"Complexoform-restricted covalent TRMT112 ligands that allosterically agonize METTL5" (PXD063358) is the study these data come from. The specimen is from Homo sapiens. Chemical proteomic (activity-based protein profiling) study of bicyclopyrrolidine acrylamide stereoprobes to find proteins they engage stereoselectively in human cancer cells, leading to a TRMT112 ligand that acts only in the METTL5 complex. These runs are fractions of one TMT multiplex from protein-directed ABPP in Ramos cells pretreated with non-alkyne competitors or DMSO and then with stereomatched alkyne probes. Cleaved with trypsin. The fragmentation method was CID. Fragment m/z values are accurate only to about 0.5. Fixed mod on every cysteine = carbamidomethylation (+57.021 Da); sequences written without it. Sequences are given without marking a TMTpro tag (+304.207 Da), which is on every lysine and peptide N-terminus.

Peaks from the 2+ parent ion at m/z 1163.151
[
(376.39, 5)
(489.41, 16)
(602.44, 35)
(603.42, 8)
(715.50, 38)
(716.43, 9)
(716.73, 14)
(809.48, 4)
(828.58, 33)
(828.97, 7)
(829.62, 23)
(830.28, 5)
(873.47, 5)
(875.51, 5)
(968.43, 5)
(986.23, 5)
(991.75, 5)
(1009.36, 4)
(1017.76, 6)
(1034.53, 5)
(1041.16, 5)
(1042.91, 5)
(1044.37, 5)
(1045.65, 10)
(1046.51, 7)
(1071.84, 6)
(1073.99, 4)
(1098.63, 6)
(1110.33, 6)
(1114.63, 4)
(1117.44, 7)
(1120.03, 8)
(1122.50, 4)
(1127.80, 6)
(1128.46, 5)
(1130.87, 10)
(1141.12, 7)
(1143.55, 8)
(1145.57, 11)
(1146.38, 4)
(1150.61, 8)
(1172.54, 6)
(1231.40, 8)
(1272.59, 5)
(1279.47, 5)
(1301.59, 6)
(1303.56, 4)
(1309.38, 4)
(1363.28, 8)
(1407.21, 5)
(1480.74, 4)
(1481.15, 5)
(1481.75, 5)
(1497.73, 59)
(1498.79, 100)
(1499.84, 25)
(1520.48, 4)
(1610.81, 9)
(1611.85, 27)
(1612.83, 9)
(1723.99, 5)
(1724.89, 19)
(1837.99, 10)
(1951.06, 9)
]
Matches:
- ALLLLPVEQGFTFSGICR	good, 90%
Mods: only the fixed ones
Chemical formula: C101[13C]7H174N24[15N]2O28S
Calculated mass: 2324.2887 Da
Intensity explained: 34%
Backbone bonds with an ion: 8 of 17
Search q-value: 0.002
From protein: Polynucleotide 5'-hydroxyl-kinase NOL9 (NOL9, Q5SY16)
Organism: Homo sapiens
Neutral mass: 2324.287 Da
Stretches of unproven order: P6-V7, G10-R18
Assignments: b(1) = 376.39 | b(2) = 489.41 | b(3) = 602.44 | b(3) M+1 = 603.42 | b(4) = 715.50 | b(4) M+1 = 716.43 | b(5) = 828.58 | y(9) = 1044.37 | y(10) = 1172.54 | y(11) = 1301.59 | y(13)-NH3 = 1480.74 | y(13) = 1497.73 | y(14) = 1610.81 | y(15) = 1723.99